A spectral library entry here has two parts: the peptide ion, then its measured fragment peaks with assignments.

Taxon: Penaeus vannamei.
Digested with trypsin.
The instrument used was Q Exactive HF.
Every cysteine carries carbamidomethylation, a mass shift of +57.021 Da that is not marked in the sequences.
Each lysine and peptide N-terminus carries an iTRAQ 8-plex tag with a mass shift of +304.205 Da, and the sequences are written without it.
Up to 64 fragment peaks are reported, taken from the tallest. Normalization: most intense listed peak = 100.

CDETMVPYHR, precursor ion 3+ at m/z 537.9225
277.198   100%; 572.294   98% y4; 219.193   71%; 145.100   62%; 381.226   60%; 110.071   58% Imm-H;
299.061   58%; 201.182   55%; 175.119   48% y1; 305.209   45%; 278.196   33%; 153.108   30%;
301.059   29%; 143.099   27%; 104.053   26% Imm-M; 810.353   26% b4; 580.264   25% b2; 141.093   25%;
451.315   24%; 167.056   24%; 323.219   23%; 792.343   21% b4-H2O; 286.650   20% y4++; 709.305   19% b3;
259.187   19%; 775.482   19%; 416.037   19%; 163.111   18%; 519.241   18%; 253.079   18%;
774.476   18%; 172.124   17%; 405.314   17%; 221.194   16%; 159.103   16%; 363.215   16%;
160.088   16%; 147.110   15%; 476.311   15%; 158.109   15%; 417.034   15%; 203.183   14%;
475.242   14% y3; 941.394   14% b5; 465.236   14% b1; 671.362   13% y5; 157.096   13%; 190.124   13%;
160.116   12%; 149.045   12%; 163.097   12%; 302.153   11%; 259.701   11%; 388.290   10%;
156.102   10%; 158.080   10%; 145.110   10%; 320.161   10%; 555.266   10% y4-NH3; 312.177   10% y2;
387.742   10%; 295.150   10% y2-NH3; 102.055   10% Imm-E; 433.332   9%
Confidence: 99%

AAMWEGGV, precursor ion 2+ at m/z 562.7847
578.321   100% b3; 159.091   93% Imm-W; 447.280   86% b2; 288.202   86%; 136.075   78%; 130.065   68%;
376.242   67% b1; 451.315   57%; 201.182   49%; 175.122   44%; 219.192   44%; 129.102   39%;
305.207   38% whole tag; 110.071   37%; 764.395   36% b4; 147.110   30%; 102.055   30% Imm-E; 175.106   30% y2;
184.133   29%; 145.099   25%; 153.108   24%; 141.093   23%; 160.086   21%; 221.195   20%;
143.099   20%; 893.443   20% b5; 232.128   19% y3; 550.317   19% a3; 253.077   19%; 548.381   18%;
203.183   18%; 143.119   17%; 157.097   17% y2-H2O; 163.111   16%; 149.116   16%; 234.123   16%;
170.060   15%; 736.400   15% a4; 227.102   15%; 418.294   15%; 139.086   14%; 274.687   14%;
158.093   13%; 404.277   13%; 163.097   13%; 159.104   12%; 316.129   12%; 187.086   12%;
223.199   12%; 343.164   12% y4-H2O; 205.190   12%; 158.081   11%; 716.404   11%; 515.254   10%;
271.175   10%; 279.096   10%; 199.107   9%; 348.246   9% a1; 419.286   9% a2; 104.053   9% Imm-M;
145.110   9%; 101.071   9%; 205.096   9%; 323.218   9%
Confidence: 99%

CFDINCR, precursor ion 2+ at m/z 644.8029
984.401   100%; 562.274   69% y4; 203.183   55%; 175.119   53% y1; 983.417   42%; 1142.500   42%;
727.331   38% b3; 423.269   37%; 147.110   35%; 221.194   31%; 781.368   30%; 205.190   29%;
141.093   28%; 379.280   28%; 1141.516   26%; 824.377   25% y6; 201.182   25%; 507.265   21%;
465.236   21% b1; 374.228   21%; 149.116   19%; 159.103   18%; 1140.500   18%; 110.071   18%;
305.206   17%; 677.301   16% y5; 219.192   15%; 432.164   15% y3-NH3; 158.092   14% y1-NH3; 1124.487   14%;
139.086   13%; 163.110   13%; 223.200   13%; 451.312   13%; 145.099   12%; 1068.410   12%;
1123.483   12%; 825.367   11%; 449.190   11% y3; 318.124   11% y2-NH3; 1139.518   11%; 986.388   11%;
728.325   10%; 397.285   10%; 967.374   10%; 1125.477   10%; 159.090   9%; 638.301   9%;
133.042   9% Imm-C(cam); 392.235   9%; 635.801   9% precursor-H2O++; 635.303   9%; 112.086   8% Imm-R-NH3; 157.096   8%;
335.146   8% y2; 464.239   7%; 404.272   7%; 1067.432   7%; 840.415   7% b4; 1066.400   7%;
323.216   7%; 423.127   7%; 253.076   7%; 136.075   6%
Confidence: 99%